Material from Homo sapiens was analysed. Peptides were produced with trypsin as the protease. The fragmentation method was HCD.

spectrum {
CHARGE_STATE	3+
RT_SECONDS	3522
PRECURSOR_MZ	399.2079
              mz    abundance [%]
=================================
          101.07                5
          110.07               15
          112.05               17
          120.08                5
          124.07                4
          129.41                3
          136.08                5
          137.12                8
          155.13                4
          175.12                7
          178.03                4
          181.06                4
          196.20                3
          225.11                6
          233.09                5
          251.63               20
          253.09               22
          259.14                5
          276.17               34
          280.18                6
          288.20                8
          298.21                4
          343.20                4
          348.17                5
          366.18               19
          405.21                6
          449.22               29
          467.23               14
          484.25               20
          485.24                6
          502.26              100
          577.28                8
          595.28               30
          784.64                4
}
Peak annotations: y1+ +R at 175.12 | y2+ +T at 276.17 | y3+ +E at 405.21 | y4+ +P at 502.26 | y4++ at 251.63 | b2+ +HD at 253.09 | b3+ +I at 366.18 | b4+ +T at 467.23 | b5+ +Q at 595.28 | y2-NH3+ at 259.14 | y4-H2O+ at 484.25 | y4-NH3+ at 485.24 | b3-H2O+ at 348.17 | b4-H2O+ at 449.22 | b4-H2O++ at 225.11 | b5-H2O+ at 577.28 | int(ITQ) at 343.20 | immonium Q at 101.07 | immonium H at 110.07
First choice: HDITQVPETR, high, 99%
Modifications: none | Molecular formula: C50H82N16O18 | Calculated monoisotopic mass: 1194.5993 Da | Cleavages seen: 8 of 9 | Order not shown by the fragments: H1-D2